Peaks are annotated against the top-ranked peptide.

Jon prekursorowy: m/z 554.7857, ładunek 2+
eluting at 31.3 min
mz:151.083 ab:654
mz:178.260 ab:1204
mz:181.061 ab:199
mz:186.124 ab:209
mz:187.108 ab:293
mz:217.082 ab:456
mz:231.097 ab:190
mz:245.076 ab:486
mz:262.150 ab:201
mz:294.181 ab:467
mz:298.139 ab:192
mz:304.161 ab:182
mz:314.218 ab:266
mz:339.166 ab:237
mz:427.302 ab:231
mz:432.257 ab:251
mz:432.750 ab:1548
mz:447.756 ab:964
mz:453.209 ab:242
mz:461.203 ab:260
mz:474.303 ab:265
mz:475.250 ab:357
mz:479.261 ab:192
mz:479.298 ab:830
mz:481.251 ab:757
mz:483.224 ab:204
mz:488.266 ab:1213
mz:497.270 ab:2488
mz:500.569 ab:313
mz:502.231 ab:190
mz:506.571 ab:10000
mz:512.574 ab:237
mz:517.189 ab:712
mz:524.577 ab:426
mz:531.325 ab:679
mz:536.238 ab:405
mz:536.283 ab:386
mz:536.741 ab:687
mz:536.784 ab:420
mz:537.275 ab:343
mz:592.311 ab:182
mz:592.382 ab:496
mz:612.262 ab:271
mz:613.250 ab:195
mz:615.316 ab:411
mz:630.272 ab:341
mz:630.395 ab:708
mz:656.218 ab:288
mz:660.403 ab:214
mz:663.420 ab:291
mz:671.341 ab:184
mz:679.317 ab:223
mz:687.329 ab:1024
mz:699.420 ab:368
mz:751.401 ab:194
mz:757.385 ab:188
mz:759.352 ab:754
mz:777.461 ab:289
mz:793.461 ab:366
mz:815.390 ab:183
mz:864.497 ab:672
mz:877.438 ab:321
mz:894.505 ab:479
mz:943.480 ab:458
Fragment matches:
  294.18 y2 +KF
  479.30 y4 +GK
  592.38 y5 +L
  663.42 y6 +A
  777.46 y7 +N
  864.50 y8 +S
  432.75 y8^2
  497.27 y9^2 +E
  245.08 b2 +DE
  517.19 b5 +SNA
  630.27 b6 +L
  815.39 b8 +GK
  943.48 b9 +K
  488.27 y9-H2O^2
  612.26 b6-H2O
  613.25 b6-NH3
  217.08 a2
  314.22 internal GKK
  427.30 internal LGKK
Candidate: DESNALGKKF (prob. 0.99)
PTMs: none
Chemical formula: C48H77N13O17
Mass error: +0.7 ppm
Bonds covered: 8 of 9
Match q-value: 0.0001
From protein: General transcription factor IIH subunit 5 (GTF2H5, Q6ZYL4)
Protein positions: 24-33
Order not shown by the fragments: G7-K8

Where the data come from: The biological material was derived from Homo sapiens. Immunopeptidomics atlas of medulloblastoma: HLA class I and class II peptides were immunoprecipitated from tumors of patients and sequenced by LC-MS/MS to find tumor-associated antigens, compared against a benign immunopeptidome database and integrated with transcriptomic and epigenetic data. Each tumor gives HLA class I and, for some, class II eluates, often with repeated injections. There was no protease digestion in this experiment. Acquisition details: instrument Orbitrap Fusion Lumos, fragmentation CID.